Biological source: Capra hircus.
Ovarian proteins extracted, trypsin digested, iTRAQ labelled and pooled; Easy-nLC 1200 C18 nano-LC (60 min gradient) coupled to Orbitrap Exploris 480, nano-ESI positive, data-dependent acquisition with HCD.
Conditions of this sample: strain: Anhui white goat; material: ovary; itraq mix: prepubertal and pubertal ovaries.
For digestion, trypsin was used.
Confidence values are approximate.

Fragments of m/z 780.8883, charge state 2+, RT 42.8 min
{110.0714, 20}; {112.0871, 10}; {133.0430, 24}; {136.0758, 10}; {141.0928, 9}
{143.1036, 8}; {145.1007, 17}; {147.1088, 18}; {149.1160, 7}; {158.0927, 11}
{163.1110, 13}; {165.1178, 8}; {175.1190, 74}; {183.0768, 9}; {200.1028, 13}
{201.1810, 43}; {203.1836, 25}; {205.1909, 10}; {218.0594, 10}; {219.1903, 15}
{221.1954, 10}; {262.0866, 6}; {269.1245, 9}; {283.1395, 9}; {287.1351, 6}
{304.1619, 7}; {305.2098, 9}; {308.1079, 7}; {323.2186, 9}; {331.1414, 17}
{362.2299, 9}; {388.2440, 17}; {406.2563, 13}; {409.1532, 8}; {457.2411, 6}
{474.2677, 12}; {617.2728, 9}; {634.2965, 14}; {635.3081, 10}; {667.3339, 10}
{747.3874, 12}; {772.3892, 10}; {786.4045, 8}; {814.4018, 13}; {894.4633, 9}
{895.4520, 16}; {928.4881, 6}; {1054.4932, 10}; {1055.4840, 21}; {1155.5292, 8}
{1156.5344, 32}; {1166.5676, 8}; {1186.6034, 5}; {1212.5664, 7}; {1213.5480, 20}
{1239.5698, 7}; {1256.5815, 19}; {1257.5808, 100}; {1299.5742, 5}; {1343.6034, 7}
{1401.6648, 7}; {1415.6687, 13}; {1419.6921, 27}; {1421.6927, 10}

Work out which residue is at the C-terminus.
Arginine, written R.

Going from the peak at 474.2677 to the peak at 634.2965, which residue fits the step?
The gap comes to 160.0288. The residue that fits is cysteine (C) with carbamidomethylation, residue mass 160.0306.

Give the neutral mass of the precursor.
The calculation (m/z − 1.00728) × 2 returns 1559.762 Da.

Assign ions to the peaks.
mz,ion
112.09,imm. R-NH3
133.04,imm. C(cam)
158.09,y1-NH3
175.12,y1
287.14,y2-NH3
304.16,y2
331.14,internal IC(cam)G
406.26,b1
409.15,internal TC(cam)F
457.24,y4-NH3
474.27,y4
617.27,y5-NH3
634.30,y5
667.33,b3
747.39,y6
772.39,prec-NH3(2+)
814.40,b4
894.46,y7
1054.49,y8
1155.53,y9

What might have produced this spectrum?
(itraq8)-TTC(cam)FIC(cam)GLER - firm, 99%

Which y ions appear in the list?
y1, y2, y4, y5, y6, y7, y8 and y9.